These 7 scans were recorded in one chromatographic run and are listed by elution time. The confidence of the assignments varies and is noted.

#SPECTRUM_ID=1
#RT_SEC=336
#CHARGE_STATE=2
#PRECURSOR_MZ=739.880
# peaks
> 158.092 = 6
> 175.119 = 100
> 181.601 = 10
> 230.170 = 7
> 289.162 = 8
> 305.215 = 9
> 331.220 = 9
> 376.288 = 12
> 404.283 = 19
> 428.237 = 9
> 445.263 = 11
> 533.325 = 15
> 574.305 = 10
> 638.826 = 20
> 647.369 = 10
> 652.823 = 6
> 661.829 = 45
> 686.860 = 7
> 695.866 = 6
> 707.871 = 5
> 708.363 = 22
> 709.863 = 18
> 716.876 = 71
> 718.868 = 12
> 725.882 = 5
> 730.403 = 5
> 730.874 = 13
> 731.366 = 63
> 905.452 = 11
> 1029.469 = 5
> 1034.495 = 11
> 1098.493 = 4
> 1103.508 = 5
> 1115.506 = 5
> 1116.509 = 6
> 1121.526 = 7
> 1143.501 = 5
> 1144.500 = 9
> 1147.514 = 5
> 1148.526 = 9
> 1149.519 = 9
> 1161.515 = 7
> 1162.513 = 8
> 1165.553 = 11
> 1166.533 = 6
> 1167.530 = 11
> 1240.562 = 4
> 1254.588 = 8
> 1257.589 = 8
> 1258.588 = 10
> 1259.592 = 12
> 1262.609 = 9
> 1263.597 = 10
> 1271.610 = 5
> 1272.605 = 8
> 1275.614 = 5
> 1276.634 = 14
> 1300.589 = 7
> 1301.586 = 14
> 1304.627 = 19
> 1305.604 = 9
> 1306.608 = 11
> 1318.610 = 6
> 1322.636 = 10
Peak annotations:
175.12,y1 +R
331.22,y2 +R
445.26,y3 +N
574.31,y4 +E
404.28,b1 +[+304.2071]-V
533.33,b2 +E
647.37,b3 +N
905.45,b5 +T[+27.9949]E
1034.50,b6 +E
652.82,b8++ +NR
158.09,y1-NH3
428.24,y3-NH3
376.29,a1
730.87,parent-H2O++
731.37,parent-NH3++
305.22,cleaved tag
Best hit: [+304.2071]-VENT[+27.9949]EENRR, probability 0.80; or something else, probability 0.20

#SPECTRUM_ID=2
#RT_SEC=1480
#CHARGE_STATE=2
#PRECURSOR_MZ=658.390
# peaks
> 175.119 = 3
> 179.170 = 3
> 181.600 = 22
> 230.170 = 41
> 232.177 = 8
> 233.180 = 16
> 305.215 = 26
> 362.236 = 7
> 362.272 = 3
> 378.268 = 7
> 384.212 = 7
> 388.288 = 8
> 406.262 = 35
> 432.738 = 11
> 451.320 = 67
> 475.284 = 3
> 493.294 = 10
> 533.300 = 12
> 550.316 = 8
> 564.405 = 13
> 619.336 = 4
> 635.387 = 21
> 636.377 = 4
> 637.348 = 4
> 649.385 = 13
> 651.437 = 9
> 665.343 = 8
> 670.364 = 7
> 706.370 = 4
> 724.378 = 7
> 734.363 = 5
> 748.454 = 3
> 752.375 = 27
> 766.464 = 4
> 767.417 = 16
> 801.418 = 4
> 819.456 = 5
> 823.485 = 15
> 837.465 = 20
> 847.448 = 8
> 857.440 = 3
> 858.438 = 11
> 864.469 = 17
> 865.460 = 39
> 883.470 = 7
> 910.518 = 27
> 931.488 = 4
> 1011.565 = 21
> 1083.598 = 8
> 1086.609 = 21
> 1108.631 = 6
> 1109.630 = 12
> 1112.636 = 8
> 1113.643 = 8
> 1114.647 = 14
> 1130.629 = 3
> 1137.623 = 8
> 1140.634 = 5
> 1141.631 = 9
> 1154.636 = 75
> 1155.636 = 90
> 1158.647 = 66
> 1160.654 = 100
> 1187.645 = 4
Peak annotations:
451.32,y1 +K[+304.2071]
564.41,y2 +I
651.44,y3 +S
766.46,y4 +S[+27.9949]
823.49,y5 +G
910.52,y6 +S
406.26,b1 +[+304.2071]-T
493.29,b2 +S
550.32,b3 +G
665.34,b4 +S[+27.9949]
752.38,b5 +S
865.46,b6 +I
748.45,y4-H2O
475.28,b2-H2O
734.36,b5-H2O
847.45,b6-H2O
378.27,a1
637.35,a4
724.38,a5
837.47,a6
649.39,parent-H2O++
305.22,cleaved tag
Best hit: [+304.2071]-TSGS[+27.9949]SIK[+304.2071], probability 0.65; or [+304.2071]-TSGSS[+27.9949]IK[+304.2071], probability 0.25

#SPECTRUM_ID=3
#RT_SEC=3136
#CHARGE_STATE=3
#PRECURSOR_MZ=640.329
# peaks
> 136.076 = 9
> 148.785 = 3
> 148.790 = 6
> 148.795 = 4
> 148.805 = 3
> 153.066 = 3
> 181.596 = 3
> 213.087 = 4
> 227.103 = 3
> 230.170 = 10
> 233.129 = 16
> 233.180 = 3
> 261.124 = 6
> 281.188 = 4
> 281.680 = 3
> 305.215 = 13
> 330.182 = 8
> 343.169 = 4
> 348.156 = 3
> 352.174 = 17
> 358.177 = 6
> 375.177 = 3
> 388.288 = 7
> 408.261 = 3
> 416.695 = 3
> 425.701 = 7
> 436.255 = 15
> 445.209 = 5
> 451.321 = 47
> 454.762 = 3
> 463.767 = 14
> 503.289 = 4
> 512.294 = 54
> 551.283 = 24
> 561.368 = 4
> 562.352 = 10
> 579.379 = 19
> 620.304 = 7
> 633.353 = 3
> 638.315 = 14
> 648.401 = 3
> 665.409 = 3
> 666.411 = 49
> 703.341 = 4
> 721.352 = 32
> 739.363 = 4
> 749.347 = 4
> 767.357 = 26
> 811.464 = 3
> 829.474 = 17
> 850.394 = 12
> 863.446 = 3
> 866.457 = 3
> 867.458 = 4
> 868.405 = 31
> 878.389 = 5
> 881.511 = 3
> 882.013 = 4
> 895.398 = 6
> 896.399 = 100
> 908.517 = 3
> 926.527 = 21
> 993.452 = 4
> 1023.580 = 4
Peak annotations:
451.32,y1 +K[+304.2071]
579.38,y2 +Q
666.41,y3 +S
829.47,y4 +Y
926.53,y5 +P
463.77,y5++
1023.58,y6 +P
512.29,y6++
436.26,b1 +[+304.2071]-M
551.28,b2 +D
638.32,b3 +S
767.36,b4 +T[+27.9949]
896.40,b5 +E
993.45,b6 +P
561.37,y2-H2O
562.35,y2-NH3
281.68,y2-NH3++
648.40,y3-H2O
811.46,y4-H2O
908.52,y5-H2O
454.76,y5-H2O++
503.29,y6-H2O++
620.30,b3-H2O
749.35,b4-H2O
878.39,b5-H2O
408.26,a1
739.36,a4
868.41,a5
227.10,internal-EP
233.13,internal-PY-CO
261.12,internal-PY
348.16,internal-PYS
358.18,internal-PPY
445.21,internal-PPYS
136.08,Imm-Y
305.22,cleaved tag
Best hit: [+304.2071]-MDST[+27.9949]EPPYSQK[+304.2071], probability 0.85; or something else, probability 0.15

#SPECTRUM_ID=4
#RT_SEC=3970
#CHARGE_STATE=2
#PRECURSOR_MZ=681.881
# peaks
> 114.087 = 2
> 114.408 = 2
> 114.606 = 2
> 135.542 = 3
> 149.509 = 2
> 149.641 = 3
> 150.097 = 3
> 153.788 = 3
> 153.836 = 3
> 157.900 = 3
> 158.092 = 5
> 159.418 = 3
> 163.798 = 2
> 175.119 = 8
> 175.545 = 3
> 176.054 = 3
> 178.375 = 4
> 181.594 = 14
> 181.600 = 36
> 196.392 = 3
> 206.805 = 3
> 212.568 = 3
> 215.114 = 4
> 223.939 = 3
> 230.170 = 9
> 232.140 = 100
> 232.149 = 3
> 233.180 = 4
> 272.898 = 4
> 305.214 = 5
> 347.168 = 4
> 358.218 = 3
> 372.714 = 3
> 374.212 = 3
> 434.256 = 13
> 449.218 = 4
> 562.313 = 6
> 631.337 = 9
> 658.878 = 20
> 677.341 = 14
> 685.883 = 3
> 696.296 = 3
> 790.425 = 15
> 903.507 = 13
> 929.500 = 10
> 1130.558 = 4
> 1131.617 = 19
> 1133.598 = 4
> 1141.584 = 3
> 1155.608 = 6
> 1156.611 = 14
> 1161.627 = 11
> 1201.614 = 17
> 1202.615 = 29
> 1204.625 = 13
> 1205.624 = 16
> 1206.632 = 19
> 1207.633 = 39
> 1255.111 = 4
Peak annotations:
175.12,y1 +R
232.14,y2 +G
347.17,y3 +D
929.50,y9
434.26,b1 +[+304.2071]-E
562.31,b3 +GA
677.34,b4 +S[+27.9949]
790.43,b5 +I
903.51,b6 +L
1131.62,b8 +LD
158.09,y1-NH3
215.11,y2-NH3
305.21,cleaved tag
Best hit: [+304.2071]-EGAS[+27.9949]ILLDGR, probability 0.85; or something else, probability 0.15

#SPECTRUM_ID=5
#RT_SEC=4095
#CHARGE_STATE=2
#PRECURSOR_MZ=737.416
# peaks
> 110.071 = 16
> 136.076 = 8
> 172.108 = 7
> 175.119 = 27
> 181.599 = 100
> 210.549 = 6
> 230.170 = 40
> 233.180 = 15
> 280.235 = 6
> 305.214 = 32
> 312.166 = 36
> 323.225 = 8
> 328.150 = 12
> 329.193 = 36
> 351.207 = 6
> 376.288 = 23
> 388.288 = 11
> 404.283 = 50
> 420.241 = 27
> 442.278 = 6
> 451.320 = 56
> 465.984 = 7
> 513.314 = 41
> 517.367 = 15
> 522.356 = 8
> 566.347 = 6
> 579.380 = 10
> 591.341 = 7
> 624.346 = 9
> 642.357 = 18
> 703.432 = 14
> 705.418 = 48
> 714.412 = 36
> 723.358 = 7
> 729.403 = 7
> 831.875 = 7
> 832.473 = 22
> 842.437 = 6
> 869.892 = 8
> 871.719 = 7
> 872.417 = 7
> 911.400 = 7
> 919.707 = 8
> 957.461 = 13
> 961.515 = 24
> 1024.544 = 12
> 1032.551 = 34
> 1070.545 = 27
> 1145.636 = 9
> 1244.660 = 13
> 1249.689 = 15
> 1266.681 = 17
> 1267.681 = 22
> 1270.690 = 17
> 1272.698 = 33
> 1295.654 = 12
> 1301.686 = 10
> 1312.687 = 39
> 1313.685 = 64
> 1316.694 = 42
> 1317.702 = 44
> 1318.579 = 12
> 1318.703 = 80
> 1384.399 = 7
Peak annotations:
175.12,y1 +R
329.19,y3 +PG
442.28,y4 +L
513.31,y5 +A
642.36,y6 +E
842.44,y8 +AE
957.46,y9 +S[+27.9949]
1070.55,y10 +I
404.28,b1 +[+304.2071]-V
517.37,b2 +I
703.43,b4 +S[+27.9949]A
832.47,b5 +E
961.52,b6 +E
1032.55,b7 +A
1145.64,b8 +L
312.17,y3-NH3
624.35,y6-H2O
376.29,a1
305.21,cleaved tag
Best hit: [+304.2071]-VIS[+27.9949]AEEALPGR, probability 0.90

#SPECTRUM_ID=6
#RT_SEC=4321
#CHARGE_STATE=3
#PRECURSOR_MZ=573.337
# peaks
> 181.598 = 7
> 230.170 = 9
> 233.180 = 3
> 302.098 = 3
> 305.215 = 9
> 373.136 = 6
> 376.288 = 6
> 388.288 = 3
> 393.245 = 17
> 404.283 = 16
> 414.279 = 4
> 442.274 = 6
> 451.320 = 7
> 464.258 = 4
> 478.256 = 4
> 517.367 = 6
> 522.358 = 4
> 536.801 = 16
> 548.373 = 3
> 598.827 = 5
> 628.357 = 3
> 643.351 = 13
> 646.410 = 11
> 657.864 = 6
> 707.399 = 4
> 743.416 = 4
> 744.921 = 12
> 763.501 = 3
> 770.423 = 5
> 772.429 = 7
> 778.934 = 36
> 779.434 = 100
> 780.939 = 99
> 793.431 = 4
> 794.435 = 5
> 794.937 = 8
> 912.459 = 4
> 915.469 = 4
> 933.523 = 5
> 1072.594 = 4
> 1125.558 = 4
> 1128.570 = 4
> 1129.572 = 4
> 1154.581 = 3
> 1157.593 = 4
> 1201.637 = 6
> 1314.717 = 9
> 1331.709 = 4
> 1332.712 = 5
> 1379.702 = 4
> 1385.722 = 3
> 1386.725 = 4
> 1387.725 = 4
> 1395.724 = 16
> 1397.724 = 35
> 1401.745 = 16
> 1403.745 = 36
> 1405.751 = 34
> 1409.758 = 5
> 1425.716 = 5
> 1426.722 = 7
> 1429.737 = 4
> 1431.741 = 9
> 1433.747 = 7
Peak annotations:
451.32,y1 +K[+304.2071]
522.36,y2 +A
763.50,y4 +IQ
1072.59,y7 +ASE[+21.9819]
536.80,y7++
1201.64,y8 +E
1314.72,y9 +I
657.86,y9++
404.28,b1 +[+304.2071]-V
517.37,b2 +I
646.41,b3 +E
376.29,a1
305.22,cleaved tag
Best hit: [+304.2071]-VIEASEIQAK[+304.2071] and a sodium ion in place of a proton (+21.982 Da), position not fixed by the fragments, probability 0.40; or something else, probability 0.60

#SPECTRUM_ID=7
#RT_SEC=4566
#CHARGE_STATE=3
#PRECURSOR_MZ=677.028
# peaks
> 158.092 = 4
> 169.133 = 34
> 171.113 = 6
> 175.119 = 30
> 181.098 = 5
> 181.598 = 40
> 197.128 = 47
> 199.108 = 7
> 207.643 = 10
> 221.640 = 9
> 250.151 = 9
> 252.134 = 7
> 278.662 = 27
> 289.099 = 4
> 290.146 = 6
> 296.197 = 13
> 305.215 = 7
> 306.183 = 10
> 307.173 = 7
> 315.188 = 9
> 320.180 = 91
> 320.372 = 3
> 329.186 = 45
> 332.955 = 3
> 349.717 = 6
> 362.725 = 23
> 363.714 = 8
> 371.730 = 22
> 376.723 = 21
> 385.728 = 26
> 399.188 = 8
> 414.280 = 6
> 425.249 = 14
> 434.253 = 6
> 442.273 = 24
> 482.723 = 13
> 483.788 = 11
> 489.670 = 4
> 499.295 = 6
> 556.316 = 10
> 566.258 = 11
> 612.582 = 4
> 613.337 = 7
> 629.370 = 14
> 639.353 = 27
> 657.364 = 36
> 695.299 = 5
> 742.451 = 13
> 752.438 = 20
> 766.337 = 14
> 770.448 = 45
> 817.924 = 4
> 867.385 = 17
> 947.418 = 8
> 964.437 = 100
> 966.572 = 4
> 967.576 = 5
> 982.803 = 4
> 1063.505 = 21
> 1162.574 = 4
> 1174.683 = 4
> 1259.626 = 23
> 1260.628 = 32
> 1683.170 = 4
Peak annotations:
175.12,y1 +R
290.15,y2 +D
566.26,y4 +FQ[+0.9840]
695.30,y5 +E
766.34,y6 +A
867.39,y7 +T
964.44,y8 +P
482.72,y8++
1063.51,y9 +V
1162.57,y10 +V
1259.63,y11 +P
442.27,b1 +[+304.2071]-H
221.64,b1++
499.30,b2 +G
250.15,b2++
556.32,b3 +G
278.66,b3++
657.36,b4 +T
329.19,b4++
770.45,b5 +I
385.73,b5++
434.25,b6++ +P
966.57,b7 +V
483.79,b7++
158.09,y1-NH3
947.42,y8-NH3
639.35,b4-H2O
320.18,b4-H2O++
752.44,b5-H2O
376.72,b5-H2O++
425.25,b6-H2O++
414.28,a1
629.37,a4
742.45,a5
169.13,internal-PV-CO
171.11,internal-PT-CO
181.10,internal-PT-H2O
197.13,internal-PV
199.11,internal-PT
296.20,internal-PVV
399.19,internal-PTAE
305.22,cleaved tag
967.58,b7 13C
1260.63,y11 13C
Best hit: [+304.2071]-HGGTIPVVPTAEFQ[+0.9840]DR, probability 0.98

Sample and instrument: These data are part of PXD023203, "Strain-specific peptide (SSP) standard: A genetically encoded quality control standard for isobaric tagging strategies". The sample was sourced from Mus musculus. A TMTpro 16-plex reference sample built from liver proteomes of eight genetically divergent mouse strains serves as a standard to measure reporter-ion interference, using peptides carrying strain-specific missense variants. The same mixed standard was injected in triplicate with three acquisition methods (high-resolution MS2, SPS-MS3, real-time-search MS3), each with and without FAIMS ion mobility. Experimental condition: material: liver; mixed channels: liver from 8 mouse strains (129S1/SvImJ, A/J, C57BL/6J, CAST/EiJ, NOD/ShiLtJ, NZO/HlLtJ, PWK/PhJ, WSB/EiJ). The proteins had been digested by trypsin. Setup: Orbitrap Eclipse, HCD.